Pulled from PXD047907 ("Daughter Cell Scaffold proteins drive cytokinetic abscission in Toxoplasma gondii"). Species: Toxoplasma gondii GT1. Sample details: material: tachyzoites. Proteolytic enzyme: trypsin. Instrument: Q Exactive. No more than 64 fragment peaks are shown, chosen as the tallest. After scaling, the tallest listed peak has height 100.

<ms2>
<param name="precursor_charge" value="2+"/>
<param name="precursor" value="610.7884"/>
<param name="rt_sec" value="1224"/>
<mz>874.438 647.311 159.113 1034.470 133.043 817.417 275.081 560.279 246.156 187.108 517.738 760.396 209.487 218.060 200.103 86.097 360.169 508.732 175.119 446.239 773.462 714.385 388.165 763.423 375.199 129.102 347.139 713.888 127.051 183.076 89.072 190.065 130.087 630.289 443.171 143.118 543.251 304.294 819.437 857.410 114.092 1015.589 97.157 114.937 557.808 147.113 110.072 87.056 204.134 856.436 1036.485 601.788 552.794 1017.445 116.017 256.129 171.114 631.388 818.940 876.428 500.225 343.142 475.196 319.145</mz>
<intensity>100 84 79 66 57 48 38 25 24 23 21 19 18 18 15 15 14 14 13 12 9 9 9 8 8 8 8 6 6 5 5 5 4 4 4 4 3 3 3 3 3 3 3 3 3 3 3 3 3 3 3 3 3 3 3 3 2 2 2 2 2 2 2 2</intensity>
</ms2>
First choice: SVC[Carbamidomethyl]GGLSNAEAR (firm)
Modified residues: carbamidomethylation on C3 | Chemical formula: C47H81N17O19S | Error: +0.6 ppm | Intensity explained: 81% | Cleavages seen: 10 of 11 | Source protein: Citrate synthase (TGGT1_268890, S7V4M3) | Residues: 93-104 | Order taken from the database: S1-V2
Annotation: 175.12: y1+ +R, 246.16: y2+ +A, 375.20: y3+ +E, 446.24: y4+ +A, 560.28: y5+ +N, 647.31: y6+ +S, 760.40: y7+ +L, 817.42: y8+ +G, 874.44: y9+ +G, 1034.47: y10+ +C[Carbamidomethyl], 517.74: y10++, 187.11: b2+ +SV, 347.14: b3+ +C[Carbamidomethyl], 543.25: y5-NH3+, 630.29: y6-NH3+, 856.44: y9-H2O+, 857.41: y9-NH3+, 1017.45: y10-NH3+, 508.73: y10-H2O++, 443.17: b5-H2O+, 159.11: a2+, 319.15: a3+, 601.79: parent-H2O++, 143.12: int GL-CO, 171.11: int GL, 190.07: int C[Carbamidomethyl]G-CO, 218.06: int C[Carbamidomethyl]G, 275.08: int C[Carbamidomethyl]GG, 388.17: int C[Carbamidomethyl]GGL, 86.10: imm L/I, 87.06: imm N, 133.04: imm C(cam)